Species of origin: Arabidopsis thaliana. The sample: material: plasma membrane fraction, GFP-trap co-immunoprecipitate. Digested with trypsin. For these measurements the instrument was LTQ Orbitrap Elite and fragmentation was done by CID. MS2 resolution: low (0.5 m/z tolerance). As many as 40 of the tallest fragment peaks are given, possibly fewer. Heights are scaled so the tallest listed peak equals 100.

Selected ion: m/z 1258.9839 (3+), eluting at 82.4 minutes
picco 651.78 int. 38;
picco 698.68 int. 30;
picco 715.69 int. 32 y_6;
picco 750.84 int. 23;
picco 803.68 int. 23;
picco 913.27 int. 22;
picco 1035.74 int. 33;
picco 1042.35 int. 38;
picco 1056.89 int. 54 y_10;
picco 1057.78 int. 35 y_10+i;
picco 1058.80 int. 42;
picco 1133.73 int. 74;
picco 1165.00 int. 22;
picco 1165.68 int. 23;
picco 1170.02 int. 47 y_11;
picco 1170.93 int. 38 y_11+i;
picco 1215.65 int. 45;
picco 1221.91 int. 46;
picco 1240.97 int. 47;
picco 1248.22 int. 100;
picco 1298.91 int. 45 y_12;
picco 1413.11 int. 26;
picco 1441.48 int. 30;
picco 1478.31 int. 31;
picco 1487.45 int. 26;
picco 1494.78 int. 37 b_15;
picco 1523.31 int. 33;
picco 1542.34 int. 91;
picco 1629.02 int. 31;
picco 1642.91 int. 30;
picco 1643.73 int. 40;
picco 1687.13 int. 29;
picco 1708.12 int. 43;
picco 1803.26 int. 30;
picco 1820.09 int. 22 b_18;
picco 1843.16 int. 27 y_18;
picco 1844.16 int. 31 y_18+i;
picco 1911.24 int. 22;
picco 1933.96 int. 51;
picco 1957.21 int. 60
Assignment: GGYTISDDSSGNKPDVILIGTGSELEIAAQAAEVLRK
ID confidence: 60%
Next best: something else (prob. 40%)
Observed mass: 3773.930 Da